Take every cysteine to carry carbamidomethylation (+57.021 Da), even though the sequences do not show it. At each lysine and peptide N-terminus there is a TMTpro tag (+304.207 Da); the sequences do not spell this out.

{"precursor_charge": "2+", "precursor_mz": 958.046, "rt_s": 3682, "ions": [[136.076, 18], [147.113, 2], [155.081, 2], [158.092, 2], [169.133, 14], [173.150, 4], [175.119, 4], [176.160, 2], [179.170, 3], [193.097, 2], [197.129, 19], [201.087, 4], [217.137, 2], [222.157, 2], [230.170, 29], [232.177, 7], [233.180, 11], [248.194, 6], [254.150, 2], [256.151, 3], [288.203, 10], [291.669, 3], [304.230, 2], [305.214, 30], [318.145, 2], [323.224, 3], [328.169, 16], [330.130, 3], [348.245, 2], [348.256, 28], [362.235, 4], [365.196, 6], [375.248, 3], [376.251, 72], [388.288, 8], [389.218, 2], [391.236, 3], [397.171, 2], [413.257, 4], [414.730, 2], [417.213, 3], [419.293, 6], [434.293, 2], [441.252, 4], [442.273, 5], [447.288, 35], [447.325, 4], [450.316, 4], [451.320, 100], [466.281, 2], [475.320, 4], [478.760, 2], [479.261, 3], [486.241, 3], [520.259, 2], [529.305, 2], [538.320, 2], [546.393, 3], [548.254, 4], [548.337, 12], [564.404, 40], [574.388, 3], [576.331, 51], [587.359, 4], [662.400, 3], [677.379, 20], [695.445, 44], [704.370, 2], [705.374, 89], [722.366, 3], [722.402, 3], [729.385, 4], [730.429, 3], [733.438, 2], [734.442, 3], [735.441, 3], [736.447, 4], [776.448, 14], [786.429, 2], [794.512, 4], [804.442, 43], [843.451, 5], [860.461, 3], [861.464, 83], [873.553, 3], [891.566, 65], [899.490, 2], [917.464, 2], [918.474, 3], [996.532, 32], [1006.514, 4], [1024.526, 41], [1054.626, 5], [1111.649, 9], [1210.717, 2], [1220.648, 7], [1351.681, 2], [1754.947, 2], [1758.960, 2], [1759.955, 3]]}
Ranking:
#1 AAEEVGYPVMIK [secure, 99%]
Molecular formula: C75[13C]14H145N15[15N]4O24S
Explained intensity: 80%
Bonds covered: 11 of 11
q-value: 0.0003
Source protein: Acetyl-CoA carboxylase 1 (Acaca, P11497)
Protein positions: 299-310
Observed mass: 1914.077 Da
Order taken from the database: none
Fragment annotation:
136.08  Imm-Y
169.13  internal PV-CO
197.13  internal PV
201.09  internal AE
305.21  cleaved tag
318.15  internal GYP
328.17  internal PVM
330.13  internal AEE
348.26  a1
376.25  b1
417.21  internal VGYP
419.29  a2
434.29  y1-NH3
441.25  internal PVMI
447.29  b2
451.32  y1
546.39  y2-H2O
548.34  a3
564.40  y2
576.33  b3
677.38  a4
695.45  y3
705.37  b4
776.45  a5
786.43  b5-H2O
794.51  y4
804.44  b5
843.45  b6-H2O
861.46  b6
891.57  y5
996.53  a7
1006.51  b7-H2O
1024.53  b7
1054.63  y6
1111.65  y7
1210.72  y8
1220.65  b9
1351.68  b10

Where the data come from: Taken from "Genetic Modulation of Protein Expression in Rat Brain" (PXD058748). Sample source (organism): Rattus norvegicus. The sample: material: whole brain. The proteins underwent trypsin digestion. Precursors were fragmented using HCD; instrument: Orbitrap Fusion.